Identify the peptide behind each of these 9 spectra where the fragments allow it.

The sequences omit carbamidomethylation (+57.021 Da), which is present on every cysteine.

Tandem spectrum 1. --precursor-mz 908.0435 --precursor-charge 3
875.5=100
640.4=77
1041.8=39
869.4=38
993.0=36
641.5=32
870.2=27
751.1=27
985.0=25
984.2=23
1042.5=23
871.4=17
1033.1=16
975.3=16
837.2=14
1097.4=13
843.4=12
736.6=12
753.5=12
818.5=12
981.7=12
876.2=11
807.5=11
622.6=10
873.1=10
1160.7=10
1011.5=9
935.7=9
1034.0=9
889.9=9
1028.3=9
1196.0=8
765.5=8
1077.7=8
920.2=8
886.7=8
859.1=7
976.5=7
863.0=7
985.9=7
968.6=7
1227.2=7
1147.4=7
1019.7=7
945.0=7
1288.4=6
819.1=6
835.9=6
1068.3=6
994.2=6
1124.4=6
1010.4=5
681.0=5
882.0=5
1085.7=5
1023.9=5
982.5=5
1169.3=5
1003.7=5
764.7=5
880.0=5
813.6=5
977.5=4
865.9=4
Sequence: TADS[Phospho]DGES[Phospho]GEIKFEDNNLPPLGEK, favoured; or T[Phospho]ADSDGES[Phospho]GEIKFEDNNLPPLGEK, outside chance; or T[Phospho]ADS[Phospho]DGESGEIKFEDNNLPPLGEK, outside chance
Positional isomers that this scan does not fully resolve.
Matched peaks, assuming the first: 640.4 -> y6, 641.5 -> y6 isotope, 751.1 -> y13²⁺, 753.5 -> y7, 807.5 -> y14²⁺, 871.4 -> b15²⁺, 875.5 -> prec-H3PO4³⁺, 981.7 -> y9, 982.5 -> y9 isotope, 984.2 -> y17²⁺, 993.0 -> b18-H3PO4²⁺, 1028.3 -> y19-H3PO4²⁺, 1033.1 -> b18-H2O²⁺, 1041.8 -> b18²⁺ or b19-H3PO4²⁺, 1085.7 -> y20-H3PO4²⁺, 1124.4 -> b11-H3PO4, 1196.0 -> b21²⁺

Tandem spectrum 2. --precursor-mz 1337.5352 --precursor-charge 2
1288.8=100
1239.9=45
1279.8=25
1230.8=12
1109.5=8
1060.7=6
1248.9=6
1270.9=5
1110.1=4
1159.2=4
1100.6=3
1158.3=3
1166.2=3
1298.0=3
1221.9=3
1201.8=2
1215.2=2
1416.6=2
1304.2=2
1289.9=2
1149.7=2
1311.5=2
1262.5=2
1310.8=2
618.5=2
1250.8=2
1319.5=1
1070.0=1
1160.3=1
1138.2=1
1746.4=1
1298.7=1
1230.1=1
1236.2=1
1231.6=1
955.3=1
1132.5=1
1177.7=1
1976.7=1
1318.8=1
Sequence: SSALPIETEYS[Phospho]GEAGEEKSES[Phospho]EGK, outside chance; or SSALPIETEYS[Phospho]GEAGEEKS[Phospho]ESEGK, outside chance; or SSALPIET[Phospho]EYSGEAGEEKSES[Phospho]EGK, outside chance; or SSALPIET[Phospho]EYSGEAGEEKS[Phospho]ESEGK, outside chance
Positional isomers that this scan does not fully resolve.
Matched peaks, assuming the first: 1109.5 -> y20-H3PO4²⁺, 1132.5 -> y11-H3PO4, 1158.3 -> y20²⁺, 1166.2 -> y21-H3PO4²⁺, 1201.8 -> y22-H3PO4²⁺, 1215.2 -> y21²⁺, 1230.8 -> y11 or a11, 1288.8 -> prec-H3PO4²⁺

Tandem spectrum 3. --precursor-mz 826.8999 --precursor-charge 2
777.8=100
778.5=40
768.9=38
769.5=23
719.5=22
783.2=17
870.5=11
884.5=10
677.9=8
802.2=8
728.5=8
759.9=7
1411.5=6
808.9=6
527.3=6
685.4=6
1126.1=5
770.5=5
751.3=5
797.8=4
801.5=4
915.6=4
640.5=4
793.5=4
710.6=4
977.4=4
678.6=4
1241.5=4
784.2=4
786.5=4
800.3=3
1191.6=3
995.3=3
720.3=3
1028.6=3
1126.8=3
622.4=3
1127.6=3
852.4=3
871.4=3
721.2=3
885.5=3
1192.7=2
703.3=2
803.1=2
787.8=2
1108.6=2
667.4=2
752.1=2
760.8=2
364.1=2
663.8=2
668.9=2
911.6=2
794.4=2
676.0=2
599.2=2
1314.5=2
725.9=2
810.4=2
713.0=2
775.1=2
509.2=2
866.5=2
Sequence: LKGLDIETPSHYT[Phospho]V, probable; or LKGLDIETPS[Phospho]HYTV, outside chance
Positional isomers that this scan does not fully resolve.
Theoretical neutral mass: 1651.7859 Da | Mass error: -0.4 ppm | Matched intensity: 57% | Stretches of unproven order: L1-K2, G3-L4, P9-S10, Y12-V14
Matched peaks, assuming the first: 364.1 -> y3-H3PO4, 527.3 -> b5, 599.2 -> y4, 622.4 -> b6-H2O, 640.5 -> b6, 677.9 -> y11²⁺ or b12²⁺, 685.4 -> y6-H3PO4, 719.5 -> b13-H3PO4²⁺, 751.3 -> b7-H2O, 769.5 -> b7, 777.8 -> prec-H3PO4²⁺, 783.2 -> y6, 784.2 -> y6 isotope, 786.5 -> y7-H3PO4, 852.4 -> b8-H2O, 870.5 -> b8, 871.4 -> b8 isotope, 884.5 -> y7, 885.5 -> y7 isotope, 995.3 -> y8-H2O, 1028.6 -> y9-H3PO4, 1108.6 -> y9-H2O, 1191.6 -> b11, 1192.7 -> b11 isotope, 1241.5 -> y10, 1411.5 -> y12

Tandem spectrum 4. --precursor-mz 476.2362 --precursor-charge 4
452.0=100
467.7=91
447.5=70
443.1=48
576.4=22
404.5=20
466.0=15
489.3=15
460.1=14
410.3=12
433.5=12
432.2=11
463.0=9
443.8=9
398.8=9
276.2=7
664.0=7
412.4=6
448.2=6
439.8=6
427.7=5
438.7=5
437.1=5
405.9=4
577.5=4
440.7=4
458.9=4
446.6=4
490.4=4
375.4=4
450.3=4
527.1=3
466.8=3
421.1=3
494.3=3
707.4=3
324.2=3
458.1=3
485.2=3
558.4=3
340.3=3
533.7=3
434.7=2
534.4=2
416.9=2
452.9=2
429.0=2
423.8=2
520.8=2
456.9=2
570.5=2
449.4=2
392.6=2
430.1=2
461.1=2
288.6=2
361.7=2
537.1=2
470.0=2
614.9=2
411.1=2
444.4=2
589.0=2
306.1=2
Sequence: HGEPLKKSS[Phospho]GPQSGGVTR, uncertain; or HGEPLKKS[Phospho]SGPQSGGVTR, uncertain
Positional isomers that this scan does not fully resolve.
Matched peaks, assuming the first: 276.2 -> y2, 324.2 -> b3, 375.4 -> y3, 432.2 -> y4, 443.1 -> b12³⁺, 452.0 -> prec-H3PO4⁴⁺, 489.3 -> y5, 490.4 -> y5 isotope, 534.4 -> b5, 576.4 -> y6, 577.5 -> y6 isotope

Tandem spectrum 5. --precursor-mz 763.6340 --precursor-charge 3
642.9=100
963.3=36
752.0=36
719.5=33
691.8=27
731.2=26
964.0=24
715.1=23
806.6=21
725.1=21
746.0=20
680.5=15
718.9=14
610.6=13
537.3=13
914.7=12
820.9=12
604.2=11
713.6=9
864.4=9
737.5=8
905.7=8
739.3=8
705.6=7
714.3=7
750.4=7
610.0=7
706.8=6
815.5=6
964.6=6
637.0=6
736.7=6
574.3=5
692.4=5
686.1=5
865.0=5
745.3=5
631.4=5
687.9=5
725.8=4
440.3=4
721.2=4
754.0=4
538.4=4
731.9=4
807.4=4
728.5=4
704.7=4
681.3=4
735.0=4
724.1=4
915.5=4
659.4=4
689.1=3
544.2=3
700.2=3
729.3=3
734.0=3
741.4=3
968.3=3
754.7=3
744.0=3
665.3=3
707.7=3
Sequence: ESFPTS[Phospho]SNPDS[Phospho]TDNIPHQR, outside chance; or ESFPTSS[Phospho]NPDS[Phospho]TDNIPHQR, outside chance; or ESFPTS[Phospho]SNPDST[Phospho]DNIPHQR, outside chance; or ESFPTSS[Phospho]NPDST[Phospho]DNIPHQR, outside chance
Positional isomers that this scan does not fully resolve.
Matched peaks, assuming the first: 537.3 -> y4, 538.4 -> y4 isotope, 642.9 -> y16³⁺, 680.5 -> y11²⁺, 691.8 -> y17³⁺, 731.2 -> prec-H3PO4³⁺, 737.5 -> y12²⁺, 864.4 -> y14²⁺, 914.7 -> y15²⁺ or y16-H3PO4²⁺, 963.3 -> y16²⁺

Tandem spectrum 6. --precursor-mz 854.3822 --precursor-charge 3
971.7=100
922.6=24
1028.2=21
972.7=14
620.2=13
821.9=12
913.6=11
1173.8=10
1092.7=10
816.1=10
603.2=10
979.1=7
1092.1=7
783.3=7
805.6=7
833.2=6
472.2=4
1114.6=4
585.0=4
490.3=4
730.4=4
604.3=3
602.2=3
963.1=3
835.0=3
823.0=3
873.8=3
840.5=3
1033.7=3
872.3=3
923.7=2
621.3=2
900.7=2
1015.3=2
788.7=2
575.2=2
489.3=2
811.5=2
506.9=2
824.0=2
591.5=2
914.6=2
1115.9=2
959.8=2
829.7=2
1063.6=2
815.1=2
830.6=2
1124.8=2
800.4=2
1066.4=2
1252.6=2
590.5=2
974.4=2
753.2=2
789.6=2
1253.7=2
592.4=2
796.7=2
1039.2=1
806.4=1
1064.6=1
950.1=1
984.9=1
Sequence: TNYGAIPTS[Phospho]SHAS[Phospho]PLVDVESLSR, uncertain; or TNYGAIPTSS[Phospho]HAS[Phospho]PLVDVESLSR, outside chance; or TNYGAIPT[Phospho]SSHAS[Phospho]PLVDVESLSR, outside chance
Positional isomers that this scan does not fully resolve.
Matched peaks, assuming the first: 489.3 -> b5-H2O, 602.2 -> b6-H2O, 603.2 -> b6-NH3, 604.3 -> b6-NH3 isotope, 620.2 -> b6, 621.3 -> b6 isotope, 821.9 -> prec-H3PO4³⁺, 872.3 -> y15²⁺, 873.8 -> y16-H3PO4²⁺, 922.6 -> y17-H3PO4²⁺ or y16²⁺, 971.7 -> y17²⁺, 979.1 -> y18-H3PO4²⁺, 1028.2 -> y18²⁺, 1092.1 -> y20²⁺, 1114.6 -> y10, 1173.8 -> y21²⁺

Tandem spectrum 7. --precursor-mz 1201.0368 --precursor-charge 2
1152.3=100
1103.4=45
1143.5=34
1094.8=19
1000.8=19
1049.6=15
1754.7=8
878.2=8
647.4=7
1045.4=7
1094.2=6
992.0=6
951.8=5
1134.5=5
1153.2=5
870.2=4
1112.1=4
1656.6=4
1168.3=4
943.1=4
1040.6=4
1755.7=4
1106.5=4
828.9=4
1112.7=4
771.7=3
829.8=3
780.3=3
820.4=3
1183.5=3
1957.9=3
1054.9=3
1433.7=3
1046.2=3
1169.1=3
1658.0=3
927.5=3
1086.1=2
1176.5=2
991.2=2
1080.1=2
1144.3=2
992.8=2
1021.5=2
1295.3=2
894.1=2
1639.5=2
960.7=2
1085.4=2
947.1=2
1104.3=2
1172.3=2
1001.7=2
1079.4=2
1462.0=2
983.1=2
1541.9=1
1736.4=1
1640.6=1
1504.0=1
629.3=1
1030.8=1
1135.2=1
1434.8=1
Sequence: GFVPFVPGS[Phospho]PTERSSHDLS[Phospho]KP, outside chance; or GFVPFVPGS[Phospho]PTERS[Phospho]SHDLSKP, outside chance; or GFVPFVPGS[Phospho]PTERSS[Phospho]HDLSKP, outside chance
Positional isomers that this scan does not fully resolve.
Matched peaks, assuming the first: 647.4 -> b6, 780.3 -> y14-H3PO4²⁺, 828.9 -> y15-H3PO4²⁺, 927.5 -> y16²⁺, 1000.8 -> y17²⁺ or y18-H3PO4²⁺, 1049.6 -> y18²⁺, 1094.8 -> b20-H3PO4²⁺, 1106.5 -> y9, 1143.5 -> b20²⁺, 1152.3 -> prec-H3PO4²⁺, 1656.6 -> y15-H3PO4, 1754.7 -> y15

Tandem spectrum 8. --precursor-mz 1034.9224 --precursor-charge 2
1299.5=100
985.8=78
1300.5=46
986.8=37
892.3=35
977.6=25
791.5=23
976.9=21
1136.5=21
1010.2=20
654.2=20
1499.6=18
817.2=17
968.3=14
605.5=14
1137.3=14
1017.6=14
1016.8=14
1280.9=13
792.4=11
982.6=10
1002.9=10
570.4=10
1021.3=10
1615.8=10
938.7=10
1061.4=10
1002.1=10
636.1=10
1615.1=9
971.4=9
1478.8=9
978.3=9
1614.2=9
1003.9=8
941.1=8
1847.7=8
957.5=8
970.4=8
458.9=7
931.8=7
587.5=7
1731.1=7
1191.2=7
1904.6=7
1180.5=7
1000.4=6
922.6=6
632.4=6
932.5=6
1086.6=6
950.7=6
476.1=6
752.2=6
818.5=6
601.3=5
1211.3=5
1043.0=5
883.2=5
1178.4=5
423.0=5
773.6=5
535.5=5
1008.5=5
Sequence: TSS[Phospho]VDSIYDETWEQGSGK, uncertain; or TS[Phospho]SVDSIYDETWEQGSGK, outside chance; or T[Phospho]SSVDSIYDETWEQGSGK, outside chance
Positional isomers that this scan does not fully resolve.
Matched peaks, assuming the first: 476.1 -> y5, 570.4 -> b5, 605.5 -> y6, 752.2 -> b7-H2O, 791.5 -> y7, 792.4 -> y7 isotope, 892.3 -> y8, 941.1 -> y16²⁺, 985.8 -> prec-H3PO4²⁺, 1021.3 -> y9, 1136.5 -> y10, 1137.3 -> y10 isotope, 1180.5 -> b11-H3PO4, 1299.5 -> y11, 1300.5 -> y11 isotope, 1499.6 -> y13, 1847.7 -> b16-H2O, 1904.6 -> b17-H2O

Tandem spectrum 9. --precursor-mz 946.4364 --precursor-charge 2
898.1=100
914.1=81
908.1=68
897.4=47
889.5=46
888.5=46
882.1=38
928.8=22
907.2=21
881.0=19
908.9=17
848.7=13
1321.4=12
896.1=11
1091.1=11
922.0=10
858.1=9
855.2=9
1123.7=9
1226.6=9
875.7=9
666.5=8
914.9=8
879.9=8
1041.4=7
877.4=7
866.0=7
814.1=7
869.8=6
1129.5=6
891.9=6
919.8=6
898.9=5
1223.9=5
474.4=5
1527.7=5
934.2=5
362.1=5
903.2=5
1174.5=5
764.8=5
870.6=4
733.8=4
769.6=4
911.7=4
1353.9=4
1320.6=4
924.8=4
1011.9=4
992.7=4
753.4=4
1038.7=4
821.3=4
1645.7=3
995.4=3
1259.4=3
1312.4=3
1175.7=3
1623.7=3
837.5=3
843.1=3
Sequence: HLEASQSQNQS[Phospho]QSIVR, favoured; or HLEASQSQNQSQS[Phospho]IVR, outside chance
Positional isomers that this scan does not fully resolve.
Matched peaks, assuming the first: 362.1 -> b3-H2O, 474.4 -> y4, 666.5 -> b6, 753.4 -> b7, 769.6 -> y6, 995.4 -> b9, 1041.4 -> y9-H3PO4, 1123.7 -> b10, 1226.6 -> y10, 1320.6 -> b12-H3PO4, 1623.7 -> y14-H2O

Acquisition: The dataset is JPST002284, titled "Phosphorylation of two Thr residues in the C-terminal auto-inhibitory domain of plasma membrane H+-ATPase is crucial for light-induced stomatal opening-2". The sample comes from Arabidopsis thaliana. Protease used: trypsin. Mass spectrometer: LTQ Orbitrap. The fragment scans are low resolution (about ±0.5 m/z).